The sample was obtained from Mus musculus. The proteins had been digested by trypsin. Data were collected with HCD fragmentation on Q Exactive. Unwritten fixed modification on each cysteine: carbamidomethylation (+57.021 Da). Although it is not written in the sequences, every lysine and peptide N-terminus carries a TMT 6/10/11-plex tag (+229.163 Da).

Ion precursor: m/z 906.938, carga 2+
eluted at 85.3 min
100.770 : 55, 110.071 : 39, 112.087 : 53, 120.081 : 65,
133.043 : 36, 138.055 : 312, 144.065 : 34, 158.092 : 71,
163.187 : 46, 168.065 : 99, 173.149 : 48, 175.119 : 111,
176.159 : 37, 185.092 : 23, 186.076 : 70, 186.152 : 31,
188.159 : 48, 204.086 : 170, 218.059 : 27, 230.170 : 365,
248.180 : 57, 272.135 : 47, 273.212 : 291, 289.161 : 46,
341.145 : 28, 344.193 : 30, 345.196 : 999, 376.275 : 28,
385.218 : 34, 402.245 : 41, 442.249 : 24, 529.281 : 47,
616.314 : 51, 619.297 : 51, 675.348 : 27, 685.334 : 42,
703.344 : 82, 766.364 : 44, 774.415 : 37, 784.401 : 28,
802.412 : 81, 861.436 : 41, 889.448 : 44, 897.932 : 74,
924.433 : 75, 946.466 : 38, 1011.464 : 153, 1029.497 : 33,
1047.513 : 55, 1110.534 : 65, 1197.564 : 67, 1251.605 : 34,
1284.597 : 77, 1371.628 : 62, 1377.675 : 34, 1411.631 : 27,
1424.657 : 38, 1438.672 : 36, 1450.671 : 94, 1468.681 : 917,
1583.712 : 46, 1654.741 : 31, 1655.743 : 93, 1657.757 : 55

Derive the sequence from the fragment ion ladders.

Neutral precursor mass: 1811.861 Da, from m/z 906.938 at charge 2+.

y series (read from the C-terminus; start 19.018, water plus a proton):
y1 175.119: +156.101 = R
y 289.161: +114.042 = perhaps N, or G + G
y 402.245: +113.084 = L/I
y 619.297: +217.052 = maybe C(+57.02) + G; order not shown
y 766.364: +147.067 = F
y 924.433: +158.069 = maybe A + S, or G + T; order not shown
y 1011.464: +87.031 = S
y 1110.534: +99.070 = V
y 1197.564: +87.030 = S
y 1284.597: +87.033 = S
y 1371.628: +87.031 = S
y 1468.681: +97.053 = P
From the last y ion to the whole peptide (MH+): 344.19 = D with the terminal +229.16

b series, N-terminal residue first, counted from a proton (1.007):
b1 345.196: +344.189 = D with the terminal +229.16
b2 442.249: +97.053 = P
b3 529.281: +87.032 = S
b4 616.314: +87.033 = S
b5 703.344: +87.030 = S
b6 802.412: +99.068 = V
b7 889.448: +87.036 = S
b8 946.466: +57.018 = G
b9 1047.513: +101.047 = T
b11 1251.605: +204.092 = maybe F + G; order not shown
b12 1411.631: +160.026 = C(+57.02)

Joining the ladders at b 1251.605 and y 619.297: 57.03 = G

From these steps alone: DPSSSVSGTFGCL[114.042 Da]R. Leu and Ile weigh the same, so both are written L.

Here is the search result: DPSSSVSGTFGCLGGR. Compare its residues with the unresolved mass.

- GG: calculated 114.043, observed 114.042
Peptide mass: 1811.868 Da (calculated).

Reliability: 0.99
Ion assignments:
175.119: y1
289.161: y3
402.245: y4
619.297: y6
766.364: y7
924.433: y9
1011.464: y10
1110.534: y11
1197.564: y12
1284.597: y13
1371.628: y14
1468.681: y15
345.196: b1
442.249: b2
529.281: b3
616.314: b4
703.344: b5
802.412: b6
889.448: b7
946.466: b8
1047.513: b9
1251.605: b11
1411.631: b12
158.092: y1-NH3
272.135: y3-NH3
385.218: y4-NH3
1450.671: y15-H2O
685.334: b5-H2O
784.401: b6-H2O
1029.497: b9-H2O
675.348: a5
774.415: a6
897.932: prec-H2O²⁺
185.092: PS internal
218.059: GC internal
112.087: imm. R-NH3
120.081: imm. F
133.043: imm. C(cam)
230.170: tag ion